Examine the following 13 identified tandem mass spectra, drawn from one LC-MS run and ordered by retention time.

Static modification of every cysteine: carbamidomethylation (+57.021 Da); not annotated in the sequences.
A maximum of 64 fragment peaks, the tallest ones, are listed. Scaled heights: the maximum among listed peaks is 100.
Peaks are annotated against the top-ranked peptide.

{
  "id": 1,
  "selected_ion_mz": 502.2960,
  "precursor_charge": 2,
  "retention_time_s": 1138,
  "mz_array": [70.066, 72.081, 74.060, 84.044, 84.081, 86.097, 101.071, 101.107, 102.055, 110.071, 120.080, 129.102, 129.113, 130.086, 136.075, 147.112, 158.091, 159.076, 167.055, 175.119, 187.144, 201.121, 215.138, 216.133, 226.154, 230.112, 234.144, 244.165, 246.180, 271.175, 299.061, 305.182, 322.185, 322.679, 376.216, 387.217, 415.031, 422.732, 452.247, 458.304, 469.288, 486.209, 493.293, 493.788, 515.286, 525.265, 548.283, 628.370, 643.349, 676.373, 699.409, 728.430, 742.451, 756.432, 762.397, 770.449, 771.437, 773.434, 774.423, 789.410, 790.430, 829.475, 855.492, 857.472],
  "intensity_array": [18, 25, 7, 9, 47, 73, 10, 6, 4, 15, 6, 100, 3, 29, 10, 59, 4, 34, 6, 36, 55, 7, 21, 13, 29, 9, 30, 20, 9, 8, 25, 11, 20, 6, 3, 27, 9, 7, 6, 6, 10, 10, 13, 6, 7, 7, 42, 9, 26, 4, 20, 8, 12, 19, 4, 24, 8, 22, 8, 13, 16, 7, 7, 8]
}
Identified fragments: y1 +K = 147.112 | y2 +S = 234.144 | y3 +A = 305.182 | y4 +A = 376.216 | b6 = 628.370 | b7 +A = 699.409 | b8 +A = 770.449 | b9 +S = 857.472 | y1-H2O = 129.102 | y1-NH3 = 130.086 | y2-H2O = 216.133 | y8-H2O = 742.451 | precursor-H2O^2 = 493.293 | precursor-NH3^2 = 493.788 | int AAS = 230.112 | imm K-NH3 = 84.081 | imm L/I = 86.097 | imm K = 101.107 | imm R = 129.113
Peptide call: SRISIAAASK (highly likely, 90%)
Modifications: none
Error: -4.7 ppm
Matched intensity: 42%
Backbone bonds with an ion: 4 of 9
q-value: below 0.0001
Organism: Nasonia vitripennis
Precursor neutral mass: 1002.577 Da
Order not fixed by the main ion series: S1-A6

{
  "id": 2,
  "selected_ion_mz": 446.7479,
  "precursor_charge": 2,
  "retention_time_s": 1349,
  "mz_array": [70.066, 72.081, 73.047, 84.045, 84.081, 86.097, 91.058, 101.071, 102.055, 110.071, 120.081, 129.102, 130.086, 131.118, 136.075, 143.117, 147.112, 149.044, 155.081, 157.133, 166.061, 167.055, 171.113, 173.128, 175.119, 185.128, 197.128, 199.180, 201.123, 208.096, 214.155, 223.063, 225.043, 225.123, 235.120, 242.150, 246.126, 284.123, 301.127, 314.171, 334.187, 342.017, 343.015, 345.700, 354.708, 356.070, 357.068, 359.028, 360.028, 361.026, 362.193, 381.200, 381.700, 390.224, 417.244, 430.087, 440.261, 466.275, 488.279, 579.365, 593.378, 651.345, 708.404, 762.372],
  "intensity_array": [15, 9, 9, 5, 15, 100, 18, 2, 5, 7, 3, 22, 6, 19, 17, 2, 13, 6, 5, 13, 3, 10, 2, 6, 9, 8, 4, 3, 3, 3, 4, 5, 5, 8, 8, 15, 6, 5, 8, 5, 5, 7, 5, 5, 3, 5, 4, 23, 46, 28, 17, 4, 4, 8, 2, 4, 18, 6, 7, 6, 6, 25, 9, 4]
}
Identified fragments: y1 +K = 147.112 | y4 +NGV = 417.244 | y5 +A = 488.279 | y6 +Y = 651.345 | b2 +LQ = 242.150 | y1-H2O = 129.102 | y1-NH3 = 130.086 | y7-NH3 = 762.372 | b2-NH3 = 225.123 | a2 = 214.155 | imm V = 72.081 | imm Q-NH3 = 84.045 | imm K-NH3 = 84.081 | imm L/I = 86.097 | imm Q = 101.071 | imm Y = 136.075
Peptide call: LQYANGVK (almost certain, 99%)
Modifications: none
Error: -0.2 ppm
Matched intensity: 38%
Backbone bonds with an ion: 4 of 7
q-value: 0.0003
Precursor neutral mass: 891.481 Da
Order not fixed by the main ion series: L1-Q2, N5-V7

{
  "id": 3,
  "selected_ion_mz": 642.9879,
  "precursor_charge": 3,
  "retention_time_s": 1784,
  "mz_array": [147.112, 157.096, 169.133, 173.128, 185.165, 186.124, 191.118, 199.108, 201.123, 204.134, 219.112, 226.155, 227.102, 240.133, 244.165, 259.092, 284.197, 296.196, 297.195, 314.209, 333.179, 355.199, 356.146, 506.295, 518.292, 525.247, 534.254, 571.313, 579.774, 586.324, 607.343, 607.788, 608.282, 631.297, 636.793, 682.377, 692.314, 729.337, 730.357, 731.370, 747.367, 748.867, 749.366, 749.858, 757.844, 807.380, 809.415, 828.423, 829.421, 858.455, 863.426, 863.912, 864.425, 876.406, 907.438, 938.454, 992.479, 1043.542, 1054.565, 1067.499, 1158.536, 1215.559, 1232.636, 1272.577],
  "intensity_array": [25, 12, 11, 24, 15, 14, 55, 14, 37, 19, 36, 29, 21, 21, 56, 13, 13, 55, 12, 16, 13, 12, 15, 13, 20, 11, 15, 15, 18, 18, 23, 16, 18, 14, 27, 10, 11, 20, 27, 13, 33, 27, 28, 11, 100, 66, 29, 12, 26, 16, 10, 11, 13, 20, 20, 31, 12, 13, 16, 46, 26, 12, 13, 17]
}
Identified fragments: y1 +K = 147.112 | y2 +G = 204.134 | y3 +E = 333.179 | y5 +GK = 518.292 | y8 +GGD = 747.367 | y9 +E = 876.406 | y12 +PGQ = 1158.536 | y12^2 = 579.774 | y13 +G = 1215.559 | y13^2 = 608.282 | y14 +G = 1272.577 | y14^2 = 636.793 | y16^2 +GQ = 729.337 | y17^2 +G = 757.844 | y18^2 +V = 807.380 | y19^2 +I = 863.912 | y20^2 +S = 907.438 | b2 +LS = 201.123 | b3 +I = 314.209 | y2-H2O = 186.124 | y15-NH3^2 = 692.314 | b3-H2O = 296.196 | a2 = 173.128 | int VG = 157.096
Peptide call: LSIVGGQGGPGQEGGDGKEGK (almost certain, 99%)
Modifications: none
Error: -1.3 ppm
Matched intensity: 44%
Backbone bonds with an ion: 14 of 20
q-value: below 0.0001
Organism: Nasonia vitripennis
Precursor neutral mass: 1925.942 Da
Order not fixed by the main ion series: G6-Q7, P10-Q12, G14-D16, G17-K18

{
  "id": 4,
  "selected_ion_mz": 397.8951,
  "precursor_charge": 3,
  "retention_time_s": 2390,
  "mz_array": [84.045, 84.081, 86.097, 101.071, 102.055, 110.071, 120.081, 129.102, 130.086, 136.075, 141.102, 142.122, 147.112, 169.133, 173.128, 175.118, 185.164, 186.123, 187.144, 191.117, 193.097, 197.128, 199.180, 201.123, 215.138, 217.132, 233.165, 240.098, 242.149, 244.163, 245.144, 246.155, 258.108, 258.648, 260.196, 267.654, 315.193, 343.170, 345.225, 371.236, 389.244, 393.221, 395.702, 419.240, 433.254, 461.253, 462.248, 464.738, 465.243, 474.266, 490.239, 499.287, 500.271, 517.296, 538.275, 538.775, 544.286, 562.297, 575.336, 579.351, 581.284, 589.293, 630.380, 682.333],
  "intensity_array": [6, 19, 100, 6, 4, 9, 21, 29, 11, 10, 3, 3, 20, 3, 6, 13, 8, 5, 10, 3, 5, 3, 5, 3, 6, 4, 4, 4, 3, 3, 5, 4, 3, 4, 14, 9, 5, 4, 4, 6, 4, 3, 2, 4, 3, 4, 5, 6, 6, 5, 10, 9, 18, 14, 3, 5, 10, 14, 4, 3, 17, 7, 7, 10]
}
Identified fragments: y1 +K = 147.112 | y2 +L = 260.196 | y4 +QE = 517.296 | y5 +L = 630.380 | b5 = 461.253 | b6 +T = 562.297 | y1-H2O = 129.102 | y1-NH3 = 130.086 | y4-H2O = 499.287 | y4-NH3 = 500.271 | b3-H2O^2 = 120.081 | b6-H2O = 544.286 | b8-H2O^2 = 393.221 | a2 = 101.071 | a5 = 433.254 | int GK = 186.123 | int TL-CO = 187.144 | int TL-H2O = 197.128 | int TL = 215.138 | int QE-H2O = 240.098 | int LQ = 242.149 | int QE = 258.108 | imm E-H2O = 84.045 | imm K-NH3 = 84.081 | imm L/I = 86.097 | imm E = 102.055
Peptide call: AGKGFTLQELK (almost certain, 99%)
Modifications: none
Error: -2.1 ppm
Matched intensity: 62%
Backbone bonds with an ion: 5 of 10
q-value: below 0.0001
Organism: Nasonia vitripennis
Precursor neutral mass: 1190.663 Da
Order not fixed by the main ion series: A1-F5, Q8-E9

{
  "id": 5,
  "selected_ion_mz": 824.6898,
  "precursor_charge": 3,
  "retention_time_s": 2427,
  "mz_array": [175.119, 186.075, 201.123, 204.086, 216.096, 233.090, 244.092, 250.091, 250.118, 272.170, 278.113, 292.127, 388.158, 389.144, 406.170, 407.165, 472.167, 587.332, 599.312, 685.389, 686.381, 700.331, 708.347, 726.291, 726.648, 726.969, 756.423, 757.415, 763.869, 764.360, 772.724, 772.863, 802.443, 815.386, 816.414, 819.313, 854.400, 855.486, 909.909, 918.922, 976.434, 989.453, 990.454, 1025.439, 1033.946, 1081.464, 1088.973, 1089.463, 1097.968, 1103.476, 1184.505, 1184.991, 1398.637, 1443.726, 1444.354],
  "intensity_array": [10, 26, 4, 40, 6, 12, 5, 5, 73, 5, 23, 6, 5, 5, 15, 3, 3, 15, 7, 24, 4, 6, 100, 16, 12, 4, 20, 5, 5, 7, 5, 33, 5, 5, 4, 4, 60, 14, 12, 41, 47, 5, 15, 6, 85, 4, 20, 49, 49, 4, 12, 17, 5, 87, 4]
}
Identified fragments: y1 +R = 175.119 | y4 +RQQ = 587.332 | y12^2 = 708.347 | y13^2 +E = 772.863 | y14^2 +Y = 854.400 | y15^2 +E = 918.922 | y16^2 +D = 976.434 | y17^2 +D = 1033.946 | y18^2 +Q = 1097.968 | b2 +NY = 278.113 | b3 +Q = 406.170 | y13-H2O^2 = 763.869 | y13-NH3^2 = 764.360 | y15-H2O^2 = 909.909 | y17-NH3^2 = 1025.439 | y18-H2O^2 = 1088.973 | y18-NH3^2 = 1089.463 | b3-H2O = 388.158 | b3-NH3 = 389.144 | a2 = 250.118 | int QD-CO = 216.096 | int QD = 244.092 | int YQ = 292.127
Peptide call: NYQDDEYEPASEIESDRQQR (highly likely, 90%)
Modifications: none
Error: +0.1 ppm
Matched intensity: 64%
Backbone bonds with an ion: 9 of 19
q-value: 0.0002
Precursor neutral mass: 2471.048 Da
Order not fixed by the main ion series: N1-Y2, P9-D16, R17-Q19

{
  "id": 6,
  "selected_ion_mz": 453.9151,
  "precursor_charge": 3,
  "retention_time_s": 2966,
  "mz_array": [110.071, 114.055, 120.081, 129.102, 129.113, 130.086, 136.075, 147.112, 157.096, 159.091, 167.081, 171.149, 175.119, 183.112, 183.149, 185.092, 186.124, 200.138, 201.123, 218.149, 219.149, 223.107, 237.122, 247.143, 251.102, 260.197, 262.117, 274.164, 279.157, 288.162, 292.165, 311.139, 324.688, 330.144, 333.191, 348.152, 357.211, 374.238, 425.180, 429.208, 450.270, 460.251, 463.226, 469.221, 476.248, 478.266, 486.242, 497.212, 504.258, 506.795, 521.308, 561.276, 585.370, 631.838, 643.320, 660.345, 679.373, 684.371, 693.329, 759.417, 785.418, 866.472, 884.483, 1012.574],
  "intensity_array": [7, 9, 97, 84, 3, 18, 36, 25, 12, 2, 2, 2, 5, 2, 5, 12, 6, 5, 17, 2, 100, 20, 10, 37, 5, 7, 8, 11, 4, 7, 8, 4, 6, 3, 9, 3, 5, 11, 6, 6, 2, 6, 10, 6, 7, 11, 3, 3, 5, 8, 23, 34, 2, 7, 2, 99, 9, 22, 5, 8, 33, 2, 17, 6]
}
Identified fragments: y1 +K = 147.112 | y2 +I = 260.197 | y3 +N = 374.238 | y4 +F = 521.308 | y5 +Y = 684.371 | y6 +T = 785.418 | y7 +V = 884.483 | y8 +K = 1012.574 | y8^2 = 506.795 | y10^2 +SY = 631.838 | b2 +PS = 185.092 | b3 +Y = 348.152 | b4 +K = 476.248 | b5^2 +V = 288.162 | y1-H2O = 129.102 | y1-NH3 = 130.086 | y3-NH3 = 357.211 | y7-H2O = 866.472 | b2-H2O = 167.081 | b3-H2O = 330.144 | b5-H2O^2 = 279.157 | a2 = 157.096 | int YFN = 425.180 | int SYKV = 478.266 | imm F = 120.081 | imm Y = 136.075
Peptide call: PSYKVTYFNIK (almost certain, 99%)
Modifications: none
Error: +0.0 ppm
Matched intensity: 49%
Backbone bonds with an ion: 10 of 10
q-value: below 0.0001
Precursor neutral mass: 1358.723 Da
Order not fixed by the main ion series: none

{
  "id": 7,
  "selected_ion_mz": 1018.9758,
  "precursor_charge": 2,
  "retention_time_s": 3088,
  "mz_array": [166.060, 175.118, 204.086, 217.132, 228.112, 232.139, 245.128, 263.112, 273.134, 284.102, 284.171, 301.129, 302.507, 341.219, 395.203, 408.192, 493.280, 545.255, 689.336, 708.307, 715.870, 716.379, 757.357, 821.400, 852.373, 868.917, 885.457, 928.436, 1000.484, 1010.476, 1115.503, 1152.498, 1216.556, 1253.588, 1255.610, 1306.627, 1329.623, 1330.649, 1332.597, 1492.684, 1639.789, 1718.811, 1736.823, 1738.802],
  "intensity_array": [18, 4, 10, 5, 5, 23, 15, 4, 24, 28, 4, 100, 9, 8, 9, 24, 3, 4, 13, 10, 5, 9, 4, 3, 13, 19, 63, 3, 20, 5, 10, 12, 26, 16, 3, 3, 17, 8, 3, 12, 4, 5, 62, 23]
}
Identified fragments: y2 +HK = 284.171 | y6 = 689.336 | y8 +PV = 885.457 | y9 +D = 1000.484 | y10 +D = 1115.503 | y11 +T = 1216.556 | y14 +FYI = 1639.789 | y15 +P = 1736.823 | y15^2 = 868.917 | b2 +YH = 301.129 | b4 +PF = 545.255 | b5 +Y = 708.307 | b6 +I = 821.400 | b9 +TDD = 1152.498 | y3-NH3 = 395.203 | y15-H2O = 1718.811 | y16-H2O^2 = 928.436 | a2 = 273.134 | int PF-CO = 217.132 | int PF = 245.128 | int PFY = 408.192
Peptide call: YHPFYITDDPVGGYQHK (almost certain, 99%)
Modifications: none
Error: -2.8 ppm
Matched intensity: 65%
Backbone bonds with an ion: 10 of 16
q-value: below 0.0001
Organism: Nasonia vitripennis
Precursor neutral mass: 2035.937 Da
Order not fixed by the main ion series: Y1-H2, P10-V11, G12-Q15, H16-K17

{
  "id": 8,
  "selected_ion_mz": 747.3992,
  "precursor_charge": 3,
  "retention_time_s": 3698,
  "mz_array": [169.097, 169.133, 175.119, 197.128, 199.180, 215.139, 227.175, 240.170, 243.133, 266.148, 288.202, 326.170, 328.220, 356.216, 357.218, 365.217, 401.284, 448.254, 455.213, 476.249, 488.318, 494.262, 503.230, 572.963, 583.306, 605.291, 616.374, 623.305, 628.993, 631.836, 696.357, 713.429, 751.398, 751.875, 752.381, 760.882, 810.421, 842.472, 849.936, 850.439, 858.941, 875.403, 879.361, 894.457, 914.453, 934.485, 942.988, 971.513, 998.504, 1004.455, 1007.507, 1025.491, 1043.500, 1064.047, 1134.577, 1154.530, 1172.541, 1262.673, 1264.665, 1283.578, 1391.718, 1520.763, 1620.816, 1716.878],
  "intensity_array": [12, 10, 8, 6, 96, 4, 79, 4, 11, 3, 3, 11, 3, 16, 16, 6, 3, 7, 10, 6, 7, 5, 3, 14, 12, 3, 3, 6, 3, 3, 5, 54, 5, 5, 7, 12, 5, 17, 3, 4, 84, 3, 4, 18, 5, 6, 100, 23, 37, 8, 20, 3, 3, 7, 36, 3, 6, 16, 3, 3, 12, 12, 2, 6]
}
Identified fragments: y1 +R = 175.119 | y2 +I = 288.202 | y3 +L = 401.284 | y4 +S = 488.318 | y5 +Q = 616.374 | y6 +P = 713.429 | y6^2 = 357.218 | y7 +E = 842.472 | y8 +E = 971.513 | y9 +Y = 1134.577 | y10 +K = 1262.673 | y10^2 = 631.836 | y11 +E = 1391.718 | y11^2 = 696.357 | y12 +E = 1520.763 | y12^2 = 760.882 | y13^2 +V = 810.421 | y14 +P = 1716.878 | y14^2 = 858.941 | y15^2 +A = 894.457 | y16^2 +P = 942.988 | y16^3 = 628.993 | y17^2 +E = 1007.507 | y18^2 +L = 1064.047 | b2 +IL = 227.175 | b3 +E = 356.216 | y12-H2O^2 = 751.875 | y14-H2O^2 = 849.936 | y17-H2O^2 = 998.504 | a2 = 199.180 | a3 = 328.220 | int PA = 169.097 | int PV-CO = 169.133 | int PV = 197.128 | int LE-CO = 215.139 | int LE = 243.133 | int PAP = 266.148 | int PVE = 326.170 | int PAPV = 365.217 | int PVEE = 455.213 | int PAPVE = 494.262 | int PVEEK = 583.306 | int PAPVEE = 623.305 | y12-H2O^2 13C = 752.381 | y14-H2O^2 13C = 850.439
Peptide call: ILEPAPVEEKYEEPQSLIR (almost certain, 99%)
Modifications: none
Error: +1.0 ppm
Matched intensity: 90%
Backbone bonds with an ion: 18 of 18
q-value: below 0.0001
Precursor neutral mass: 2239.176 Da
Order not fixed by the main ion series: none

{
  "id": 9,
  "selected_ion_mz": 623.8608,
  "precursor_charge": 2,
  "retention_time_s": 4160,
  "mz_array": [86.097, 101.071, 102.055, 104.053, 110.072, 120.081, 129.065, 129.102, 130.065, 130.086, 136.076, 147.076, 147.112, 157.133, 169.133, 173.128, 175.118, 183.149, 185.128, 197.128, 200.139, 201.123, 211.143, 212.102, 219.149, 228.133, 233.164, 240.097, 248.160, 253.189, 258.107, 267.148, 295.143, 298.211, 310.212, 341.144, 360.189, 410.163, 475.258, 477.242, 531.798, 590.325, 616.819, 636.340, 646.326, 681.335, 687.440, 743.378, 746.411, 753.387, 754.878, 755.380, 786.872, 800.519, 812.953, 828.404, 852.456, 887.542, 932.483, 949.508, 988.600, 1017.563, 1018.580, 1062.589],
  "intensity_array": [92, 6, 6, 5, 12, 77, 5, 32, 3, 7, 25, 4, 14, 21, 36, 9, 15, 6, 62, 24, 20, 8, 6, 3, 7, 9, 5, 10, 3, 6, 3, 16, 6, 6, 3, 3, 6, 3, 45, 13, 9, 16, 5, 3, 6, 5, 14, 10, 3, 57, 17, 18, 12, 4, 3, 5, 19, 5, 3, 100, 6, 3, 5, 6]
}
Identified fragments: y1 +R = 175.118 | y4 +NST = 477.242 | y5 +L = 590.325 | y6 +Y = 753.387 | y7 +V = 852.456 | y8 +P = 949.508 | y8^2 = 475.258 | y9 +L = 1062.589 | y9^2 = 531.798 | b2 +LA = 185.128 | b3 +L = 298.211 | y8-NH3 = 932.483 | a2 = 157.133 | int PV-CO = 169.133 | int LP-CO = 183.149 | int PV = 197.128 | int LN-CO = 200.139 | int LP = 211.143 | int LN = 228.133 | int LPV = 310.212 | int PVY = 360.189 | imm L/I = 86.097 | imm Y = 136.076
Peptide call: LALPVYLNSTR (almost certain, 99%)
Modifications: none
Error: -0.9 ppm
Matched intensity: 62%
Backbone bonds with an ion: 7 of 10
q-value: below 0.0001
Precursor neutral mass: 1245.707 Da
Order not fixed by the main ion series: L1-A2, N8-T10

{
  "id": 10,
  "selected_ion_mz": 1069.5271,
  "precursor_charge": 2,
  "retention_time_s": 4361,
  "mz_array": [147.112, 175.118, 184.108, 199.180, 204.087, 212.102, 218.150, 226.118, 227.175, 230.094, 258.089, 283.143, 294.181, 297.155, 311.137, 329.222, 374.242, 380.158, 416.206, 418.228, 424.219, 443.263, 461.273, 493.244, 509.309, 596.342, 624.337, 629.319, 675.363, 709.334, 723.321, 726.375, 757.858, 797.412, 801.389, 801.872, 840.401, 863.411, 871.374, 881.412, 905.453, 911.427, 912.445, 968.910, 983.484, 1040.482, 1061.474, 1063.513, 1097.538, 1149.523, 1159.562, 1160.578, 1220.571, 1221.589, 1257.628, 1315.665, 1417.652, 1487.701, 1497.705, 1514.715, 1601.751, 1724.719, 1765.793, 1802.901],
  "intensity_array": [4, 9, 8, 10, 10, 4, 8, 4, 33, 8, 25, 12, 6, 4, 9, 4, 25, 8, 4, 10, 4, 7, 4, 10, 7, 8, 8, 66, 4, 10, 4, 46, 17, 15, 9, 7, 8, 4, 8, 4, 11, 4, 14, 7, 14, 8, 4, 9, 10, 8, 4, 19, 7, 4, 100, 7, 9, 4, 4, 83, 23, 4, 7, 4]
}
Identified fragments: y1 +K = 147.112 | y2 +A = 218.150 | y4 +AE = 418.228 | y7 +SAV = 675.363 | y9 +TE = 905.453 | y11 +SA = 1063.513 | y12 +P = 1160.578 | y13 +P = 1257.628 | y13^2 = 629.319 | y14 +C = 1417.652 | y14^2 = 709.334 | y15 +P = 1514.715 | y15^2 = 757.858 | y16 +S = 1601.751 | b2 +LL = 227.175 | b3 +F = 374.242 | b5 +YS = 624.337 | b7 +PC = 881.412 | y15-NH3 = 1497.705 | b7-H2O = 863.411 | a2 = 199.180 | a5 = 596.342 | int PC-CO = 230.094 | int PC = 258.089 | int FY-CO = 283.143 | int FY = 311.137 | int LFY = 424.219
Peptide call: LLFYSPCPPSATESAVAEAK (almost certain, 99%)
Modifications: only the fixed ones
Error: -0.2 ppm
Matched intensity: 64%
Backbone bonds with an ion: 13 of 19
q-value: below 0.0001
Organism: Nasonia vitripennis
Precursor neutral mass: 2137.040 Da
Order not fixed by the main ion series: S10-A11, T12-E13, S14-V16, A17-E18

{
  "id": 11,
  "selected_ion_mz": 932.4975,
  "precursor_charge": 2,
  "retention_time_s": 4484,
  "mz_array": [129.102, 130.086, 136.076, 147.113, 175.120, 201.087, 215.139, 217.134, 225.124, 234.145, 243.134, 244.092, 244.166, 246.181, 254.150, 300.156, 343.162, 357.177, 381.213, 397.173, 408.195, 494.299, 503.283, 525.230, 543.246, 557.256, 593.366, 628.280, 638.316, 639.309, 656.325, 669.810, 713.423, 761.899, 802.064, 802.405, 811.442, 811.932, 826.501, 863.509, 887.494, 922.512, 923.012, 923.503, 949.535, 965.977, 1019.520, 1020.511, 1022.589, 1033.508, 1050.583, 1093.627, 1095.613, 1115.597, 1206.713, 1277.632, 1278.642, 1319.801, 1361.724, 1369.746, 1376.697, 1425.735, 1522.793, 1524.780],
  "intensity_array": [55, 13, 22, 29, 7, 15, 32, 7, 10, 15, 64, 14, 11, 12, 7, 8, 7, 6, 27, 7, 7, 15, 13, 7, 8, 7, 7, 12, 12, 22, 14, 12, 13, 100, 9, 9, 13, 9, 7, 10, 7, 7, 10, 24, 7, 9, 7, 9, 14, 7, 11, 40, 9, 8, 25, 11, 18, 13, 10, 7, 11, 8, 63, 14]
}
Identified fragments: y1 +K = 147.113 | y2 +V = 246.181 | y4 +EQ = 503.283 | y7 +RLD = 887.494 | y9 +VE = 1115.597 | y11 +FY = 1425.735 | y12 +P = 1522.793 | y12^2 = 761.899 | b2 +EL = 243.134 | y1-H2O = 129.102 | y1-NH3 = 130.086 | b2-H2O = 225.124 | a2 = 215.139 | int EQV = 357.177 | int PFY = 408.195 | imm Y = 136.076
Peptide call: ELVPFYVERLDEQVK (almost certain, 99%)
Modifications: none
Error: +1.4 ppm
Matched intensity: 44%
Backbone bonds with an ion: 8 of 14
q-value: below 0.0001
Organism: Nasonia vitripennis
Precursor neutral mass: 1862.980 Da
Order not fixed by the main ion series: E1-L2, F5-Y6, V7-E8, R9-D11, E12-Q13

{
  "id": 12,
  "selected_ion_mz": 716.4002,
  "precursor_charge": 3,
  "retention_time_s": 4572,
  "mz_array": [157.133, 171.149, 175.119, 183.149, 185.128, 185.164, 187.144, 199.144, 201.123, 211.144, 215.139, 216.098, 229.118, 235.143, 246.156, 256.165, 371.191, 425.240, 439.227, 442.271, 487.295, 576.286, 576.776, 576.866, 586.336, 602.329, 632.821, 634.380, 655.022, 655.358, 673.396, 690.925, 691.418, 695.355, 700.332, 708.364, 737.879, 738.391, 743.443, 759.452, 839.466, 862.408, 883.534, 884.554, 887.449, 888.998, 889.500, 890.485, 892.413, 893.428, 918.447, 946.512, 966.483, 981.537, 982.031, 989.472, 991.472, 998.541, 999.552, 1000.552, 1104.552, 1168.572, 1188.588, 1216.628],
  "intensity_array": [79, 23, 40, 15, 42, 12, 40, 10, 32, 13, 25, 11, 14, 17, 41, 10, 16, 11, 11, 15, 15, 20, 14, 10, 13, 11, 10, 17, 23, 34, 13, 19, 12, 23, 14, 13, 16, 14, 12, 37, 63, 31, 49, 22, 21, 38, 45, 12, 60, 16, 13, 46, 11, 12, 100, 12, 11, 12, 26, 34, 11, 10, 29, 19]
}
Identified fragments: y1 +R = 175.119 | y6 = 673.396 | y8 +PL = 883.534 | y8^2 = 442.271 | y10^2 +RI = 576.866 | y11^2 +D = 634.380 | y12^2 +L = 690.925 | y13^2 +H = 759.452 | y14^2 +C = 839.466 | y15^2 +V = 888.998 | y16^2 +D = 946.512 | y17^2 +A = 982.031 | y17^3 = 655.022 | b2 +AL = 185.128 | b3 +A = 256.165 | b4 +D = 371.191 | b10^2 = 576.286 | b11^2 +I = 632.821 | a2 = 157.133 | int IP-CO = 183.149 | int SL = 201.123 | int IP = 211.144 | int LD = 229.118 | y17^3 13C = 655.358 | y15^2 13C = 889.500
Peptide call: ALADVCHLDRIPLANSLLR (almost certain, 99%)
Modifications: only the fixed ones
Error: +5.0 ppm
Matched intensity: 53%
Backbone bonds with an ion: 12 of 18
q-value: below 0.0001
Organism: Nasonia vitripennis
Precursor neutral mass: 2146.179 Da
Order not fixed by the main ion series: A1-L2, P12-L13, A14-L18

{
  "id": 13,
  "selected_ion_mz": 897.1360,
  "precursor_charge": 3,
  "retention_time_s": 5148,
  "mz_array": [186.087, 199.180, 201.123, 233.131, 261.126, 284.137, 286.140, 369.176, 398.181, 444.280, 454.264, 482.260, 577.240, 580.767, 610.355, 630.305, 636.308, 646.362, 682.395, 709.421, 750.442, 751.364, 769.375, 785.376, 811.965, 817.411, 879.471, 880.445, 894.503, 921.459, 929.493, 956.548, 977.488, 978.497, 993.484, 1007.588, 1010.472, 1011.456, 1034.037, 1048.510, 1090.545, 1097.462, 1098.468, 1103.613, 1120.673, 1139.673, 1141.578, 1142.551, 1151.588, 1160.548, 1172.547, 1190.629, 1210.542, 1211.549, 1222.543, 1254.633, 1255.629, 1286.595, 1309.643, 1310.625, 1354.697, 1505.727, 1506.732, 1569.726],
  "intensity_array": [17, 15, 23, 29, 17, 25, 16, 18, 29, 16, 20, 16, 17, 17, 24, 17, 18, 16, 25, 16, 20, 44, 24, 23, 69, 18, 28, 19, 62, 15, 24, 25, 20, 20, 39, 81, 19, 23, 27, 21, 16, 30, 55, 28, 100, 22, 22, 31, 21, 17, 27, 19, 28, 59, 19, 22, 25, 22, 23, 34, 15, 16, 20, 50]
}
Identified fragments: y9 = 1172.547 | y10 +N = 1286.595 | y12 +PW = 1569.726 | y12^2 = 785.376 | b4 = 454.264 | b6 +GV = 610.355 | b7 +V = 709.421 | b9 +GQ = 894.503 | b10 +I = 1007.588 | b11 +I = 1120.673 | y12-CH4SO = 1505.727 | int PWN = 398.181 | y12-CH4SO 13C = 1506.732
Peptide call: KEPVGVVGQIIPWNYPIM[Oxidation]M[Oxidation]TAWK (highly likely, 90%)
Modifications: oxidation on M18 and oxidation on M19
Error: +2.0 ppm
Matched intensity: 28%
Backbone bonds with an ion: 8 of 22
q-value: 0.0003
Organism: Nasonia vitripennis
Precursor neutral mass: 2688.386 Da
Order not fixed by the main ion series: K1-V4, G5-V6, G8-Q9, P12-W13, Y15-K23

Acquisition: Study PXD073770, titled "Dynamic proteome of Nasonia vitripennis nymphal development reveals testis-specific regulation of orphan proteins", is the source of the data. Origin (species): Nasonia vitripennis. Digestion protease: trypsin. The instrument was Q Exactive HF.